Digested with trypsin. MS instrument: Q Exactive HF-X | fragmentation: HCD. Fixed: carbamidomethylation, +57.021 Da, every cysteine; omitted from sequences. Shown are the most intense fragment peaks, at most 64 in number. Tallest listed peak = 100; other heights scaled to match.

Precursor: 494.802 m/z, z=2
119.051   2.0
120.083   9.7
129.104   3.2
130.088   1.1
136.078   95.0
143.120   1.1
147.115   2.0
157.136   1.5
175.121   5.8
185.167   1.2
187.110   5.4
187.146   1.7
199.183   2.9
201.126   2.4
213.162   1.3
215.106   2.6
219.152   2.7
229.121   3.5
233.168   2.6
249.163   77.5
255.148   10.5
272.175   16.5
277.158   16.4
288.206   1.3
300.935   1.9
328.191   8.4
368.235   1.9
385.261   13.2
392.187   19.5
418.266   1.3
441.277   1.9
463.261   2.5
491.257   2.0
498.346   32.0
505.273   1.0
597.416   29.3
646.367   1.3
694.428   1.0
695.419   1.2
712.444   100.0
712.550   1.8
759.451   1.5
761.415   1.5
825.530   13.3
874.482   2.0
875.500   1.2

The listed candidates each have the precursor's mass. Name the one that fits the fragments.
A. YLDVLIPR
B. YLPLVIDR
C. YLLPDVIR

A
Series b and y, matched ions: 10 for A, 4 for B and 5 for C.

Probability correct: 99%
What each peak is:
| m/z | ion |
|---|---|
| 712.444 | y6+ |
| 136.078 | immonium Y |
| 249.163 | a2+ |
| 498.346 | y4+ |
| 597.416 | y5+ |
| 392.187 | b3+ |
| 272.175 | y2+ |
| 277.158 | b2+ |
| 825.530 | y7+ |
| 385.261 | y3+ |
| 255.148 | y2-NH3+ |
| 328.191 | int LDV |
| 175.121 | y1+ |
| 187.110 | int DV-CO |
| 229.121 | int LD |
| 215.106 | int DV |
| 463.261 | a4+ |
| 201.126 | int LD-CO |
| 491.257 | b4+ |
| 368.235 | y3-NH3+ |
| 441.277 | int LDVL |
| 213.162 | int VL |
| 185.167 | int VL-CO |
| 695.419 | y6-NH3+ |
| 694.428 | y6-H2O+ |